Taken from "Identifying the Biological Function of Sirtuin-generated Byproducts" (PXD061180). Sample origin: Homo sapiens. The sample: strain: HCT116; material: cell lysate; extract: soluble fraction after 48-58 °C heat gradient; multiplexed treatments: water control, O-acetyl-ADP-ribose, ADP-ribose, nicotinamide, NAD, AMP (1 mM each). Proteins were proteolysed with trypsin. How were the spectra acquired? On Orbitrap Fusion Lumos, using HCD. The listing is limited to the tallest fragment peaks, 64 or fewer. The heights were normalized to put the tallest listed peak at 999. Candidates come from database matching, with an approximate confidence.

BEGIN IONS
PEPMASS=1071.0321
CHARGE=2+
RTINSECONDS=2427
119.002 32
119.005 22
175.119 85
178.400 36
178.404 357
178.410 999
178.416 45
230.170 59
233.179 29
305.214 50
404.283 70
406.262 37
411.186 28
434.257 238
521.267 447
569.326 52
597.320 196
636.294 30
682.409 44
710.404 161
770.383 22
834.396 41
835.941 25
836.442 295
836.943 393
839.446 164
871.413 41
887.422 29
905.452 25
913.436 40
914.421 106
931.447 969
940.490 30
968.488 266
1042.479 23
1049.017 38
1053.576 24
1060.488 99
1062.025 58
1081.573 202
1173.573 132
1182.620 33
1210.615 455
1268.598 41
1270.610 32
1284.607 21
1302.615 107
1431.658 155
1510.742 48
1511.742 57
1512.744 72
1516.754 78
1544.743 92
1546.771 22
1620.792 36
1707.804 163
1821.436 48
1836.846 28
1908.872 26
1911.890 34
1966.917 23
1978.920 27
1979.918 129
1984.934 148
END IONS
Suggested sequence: (tmtpro)-EYIEELEPPTDSSTAR
Confidence in the match: 0.99
Error: -0.0 ppm; Intensity explained: 56%; Cleavages seen: 11 of 15; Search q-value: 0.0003; Protein: Protein Hook homolog 2 (HOOK2, Q96ED9); Protein's organism: Homo sapiens; Residues whose order the peaks leave open: P9-T10, S12-A15
What each peak is: [(175.119, "y1"), (521.267, "y5"), (636.294, "y6"), (834.396, "y8"), (931.447, "y9"), (1060.488, "y10"), (1173.573, "y11"), (1302.615, "y12"), (1431.658, "y13"), (1544.743, "y14"), (434.257, "b1"), (597.320, "b2"), (710.404, "b3"), (839.446, "b4"), (968.488, "b5"), (1081.573, "b6"), (1210.615, "b7"), (1620.792, "b11"), (913.436, "y9-H2O"), (914.421, "y9-NH3"), (1042.479, "y10-H2O"), (1284.607, "y12-H2O"), (406.262, "a1"), (569.326, "a2"), (682.409, "a3"), (940.490, "a5"), (1053.576, "a6"), (1182.620, "a7"), (1062.025, "precursor-H2O(2+)"), (411.186, "PPTD internal"), (305.214, "intact tag")]